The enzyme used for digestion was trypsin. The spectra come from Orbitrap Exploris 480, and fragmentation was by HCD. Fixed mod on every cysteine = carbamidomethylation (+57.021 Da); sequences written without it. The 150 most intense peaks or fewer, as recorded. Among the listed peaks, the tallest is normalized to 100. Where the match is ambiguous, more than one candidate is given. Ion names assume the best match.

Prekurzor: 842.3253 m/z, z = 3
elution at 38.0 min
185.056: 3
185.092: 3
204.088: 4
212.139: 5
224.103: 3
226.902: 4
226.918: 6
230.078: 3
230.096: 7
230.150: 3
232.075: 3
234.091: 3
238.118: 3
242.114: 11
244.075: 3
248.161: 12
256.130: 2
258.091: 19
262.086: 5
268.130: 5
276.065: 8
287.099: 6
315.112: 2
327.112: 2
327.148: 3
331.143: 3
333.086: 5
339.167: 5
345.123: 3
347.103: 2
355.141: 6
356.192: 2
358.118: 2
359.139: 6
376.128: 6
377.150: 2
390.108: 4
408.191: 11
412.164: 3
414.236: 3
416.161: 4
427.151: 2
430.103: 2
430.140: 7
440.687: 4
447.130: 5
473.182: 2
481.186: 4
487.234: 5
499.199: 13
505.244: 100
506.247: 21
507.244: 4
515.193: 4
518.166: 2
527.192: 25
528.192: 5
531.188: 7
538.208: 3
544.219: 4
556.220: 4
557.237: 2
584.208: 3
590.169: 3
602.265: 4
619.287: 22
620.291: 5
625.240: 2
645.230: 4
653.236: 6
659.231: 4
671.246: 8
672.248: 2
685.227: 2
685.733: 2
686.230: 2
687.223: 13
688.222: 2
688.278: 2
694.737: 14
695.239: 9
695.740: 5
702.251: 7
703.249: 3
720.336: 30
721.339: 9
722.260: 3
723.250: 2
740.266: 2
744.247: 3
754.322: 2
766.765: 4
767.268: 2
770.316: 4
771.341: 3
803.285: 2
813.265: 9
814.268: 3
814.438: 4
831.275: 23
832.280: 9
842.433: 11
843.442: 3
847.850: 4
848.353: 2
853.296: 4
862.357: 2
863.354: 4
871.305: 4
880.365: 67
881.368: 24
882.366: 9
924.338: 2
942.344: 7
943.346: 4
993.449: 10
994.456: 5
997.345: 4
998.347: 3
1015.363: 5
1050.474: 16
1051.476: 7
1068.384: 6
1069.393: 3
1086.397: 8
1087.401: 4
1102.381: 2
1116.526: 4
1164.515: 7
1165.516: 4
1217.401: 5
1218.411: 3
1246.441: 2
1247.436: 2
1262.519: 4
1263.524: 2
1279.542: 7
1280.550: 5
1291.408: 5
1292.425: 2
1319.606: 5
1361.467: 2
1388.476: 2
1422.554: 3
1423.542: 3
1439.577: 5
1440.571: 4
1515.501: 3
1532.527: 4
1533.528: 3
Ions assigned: 248.161 y2 +TK, 408.191 y3 +C, 505.244 y4 +P, 619.287 y5 +N, 720.336 y6 +T, 880.365 y7 +C, 440.687 y7^2+, 993.449 y8 +L, 1050.474 y9 +G, 1164.515 y10 +N, 1279.542 y11 +D, 1439.577 y12 +C, 847.850 y15^2+ +PSA, 242.114 b3 +SGP, 339.167 b4 +P, 499.199 b5 +C, 556.220 b6 +G, 671.246 b7 +D, 831.275 b8 +C, 1015.363 b10 +PS, 1086.397 b11 +A, 1361.467 b13 +CD, 1532.527 b15 +NG, 230.150 y2-18, 487.234 y4-18, 602.265 y5-17, 862.357 y7-18, 1262.519 y11-17, 1422.554 y12-17, 224.103 b3-18, 481.186 b5-18, 538.208 b6-18, 653.236 b7-18, 813.265 b8-18, 997.345 b10-18, 1068.384 b11-18, 1515.501 b15-17, 803.285 a8, 185.092 internal-PS, 230.078 internal-DN, 230.096 internal-PC-28, 232.075 internal-AC, 234.091 internal-CT-28, 238.118 internal-PSA-18, 244.075 internal-CT-18, 256.130 internal-PSA, 258.091 internal-PC, 262.086 internal-CT, 276.065 internal-DC, 287.099 internal-DNG, 315.112 internal-PCG, 327.112 internal-CPS-18, 331.143 internal-GLC, 333.086 internal-CGD, 345.123 internal-CPS, 347.103 internal-ACD, 358.118 internal-CTN-18, 359.139 internal-PCT, 376.128 internal-CTN, 390.108 internal-CDN, 412.164 internal-GPPC, 416.161 internal-CPSA, 430.140 internal-PCGD, 447.130 internal-CDNG, 473.182 internal-CTNP, 527.192 internal-PPCGD, 531.188 internal-PSACD, 590.169 internal-PCGDC, 645.230 internal-PSACDN, 687.223 internal-PPCGDC, 506.247 y4 13C, 528.192 internal-PPCGD 13C, 620.291 y5 13C, 672.248 b7 13C, 688.222 internal-PPCGDC 13C, 721.339 y6 13C, 814.268 b8-18 13C, 832.280 b8 13C, 848.353 y15^2+ 13C, 881.368 y7 13C, 882.366 y7 13C2, 994.456 y8 13C, 998.347 b10-18 13C, 1051.476 y9 13C, 1069.393 b11-18 13C, 1087.401 b11 13C, 1165.516 y10 13C, 1263.524 y11-17 13C, 1280.550 y11 13C, 1440.571 y12 13C, 1533.528 b15 13C
Top hit: SGPPCGDCPSACDNGLCTNPCTK - secure, 99%
Elemental formula: C96H153N31O39S5; Calculated monoisotopic mass: 2523.9546 Da; Mass error: -0.2 ppm; Bond coverage: 18 of 22; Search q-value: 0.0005; Order not fixed by the main ion series: S1-P3, P9-S10, T22-K23